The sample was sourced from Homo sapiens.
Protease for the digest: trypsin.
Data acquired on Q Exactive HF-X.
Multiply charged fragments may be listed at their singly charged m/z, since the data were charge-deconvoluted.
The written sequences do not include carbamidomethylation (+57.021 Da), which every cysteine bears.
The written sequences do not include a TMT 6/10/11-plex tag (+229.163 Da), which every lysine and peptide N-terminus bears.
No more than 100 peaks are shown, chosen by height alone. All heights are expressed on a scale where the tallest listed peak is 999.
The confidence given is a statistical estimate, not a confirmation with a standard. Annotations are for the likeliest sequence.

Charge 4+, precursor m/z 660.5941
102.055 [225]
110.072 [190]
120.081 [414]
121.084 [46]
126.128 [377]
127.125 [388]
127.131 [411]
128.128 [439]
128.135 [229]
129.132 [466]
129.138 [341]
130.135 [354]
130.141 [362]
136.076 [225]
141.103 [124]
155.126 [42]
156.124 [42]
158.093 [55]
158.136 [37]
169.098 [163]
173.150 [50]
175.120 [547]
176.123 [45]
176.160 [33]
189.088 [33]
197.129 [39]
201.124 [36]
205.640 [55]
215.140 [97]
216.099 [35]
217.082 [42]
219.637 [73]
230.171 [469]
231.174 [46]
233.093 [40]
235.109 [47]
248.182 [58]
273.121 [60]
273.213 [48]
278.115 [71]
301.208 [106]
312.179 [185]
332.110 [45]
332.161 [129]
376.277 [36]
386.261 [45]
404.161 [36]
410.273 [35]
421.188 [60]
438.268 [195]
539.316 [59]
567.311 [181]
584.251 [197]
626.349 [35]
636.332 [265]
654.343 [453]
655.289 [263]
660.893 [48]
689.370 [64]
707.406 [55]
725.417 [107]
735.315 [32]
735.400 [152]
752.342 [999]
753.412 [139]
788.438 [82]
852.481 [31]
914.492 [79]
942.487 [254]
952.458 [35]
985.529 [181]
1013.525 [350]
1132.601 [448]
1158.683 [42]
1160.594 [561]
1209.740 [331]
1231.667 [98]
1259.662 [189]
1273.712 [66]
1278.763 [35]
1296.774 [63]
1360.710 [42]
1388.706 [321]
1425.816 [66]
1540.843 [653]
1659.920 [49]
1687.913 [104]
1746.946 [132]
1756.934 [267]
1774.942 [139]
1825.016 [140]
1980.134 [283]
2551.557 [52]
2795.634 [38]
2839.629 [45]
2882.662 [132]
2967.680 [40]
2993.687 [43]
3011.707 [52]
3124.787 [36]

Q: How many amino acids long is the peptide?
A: 19 amino acid residues.

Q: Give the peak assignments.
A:
- 175.120: y1
- 421.188: y3
- 584.251: y4
- 655.289: y5
- 752.342: y6
- 952.458: y8
- 301.208: b1
- 438.268: b2
- 219.637: b2(2+)
- 567.311: b3
- 654.343: b4
- 753.412: b5
- 852.481: b6
- 1209.740: b7
- 1296.774: b8
- 1425.816: b9
- 1540.843: b10
- 1687.913: b11
- 1774.942: b12
- 158.093: y1-NH3
- 273.121: y2-NH3
- 404.161: y3-NH3
- 735.315: y6-NH3
- 636.332: b4-H2O
- 735.400: b5-H2O
- 1278.763: b8-H2O
- 1756.934: b12-H2O
- 273.213: a1
- 410.273: a2
- 539.316: a3
- 626.349: a4
- 725.417: a5
- 1659.920: a11
- 1746.946: a12
- 141.103: internal PA-CO
- 169.098: internal PA
- 189.088: internal ES-CO
- 201.124: internal SL
- 217.082: internal ES
- 235.109: internal FS
- 332.110: internal SED
- 332.161: internal PAY
- 689.370: internal KSED
- 102.055: imm. E
- 110.072: imm. H
- 120.081: imm. F
- 136.076: imm. Y
- 230.171: tag ion
- 126.128: reporter ion
- 127.125: reporter ion
- 127.131: reporter ion
- 128.128: reporter ion
- 128.135: reporter ion
- 129.132: reporter ion
- 129.138: reporter ion
- 130.135: reporter ion
- 130.141: reporter ion
- 121.084: imm. F M+1
- 176.123: y1 M+1
- 231.174: tag ion M+1

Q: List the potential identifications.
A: AHESVVKSEDFSLPAYMDR
Probability correct: 99%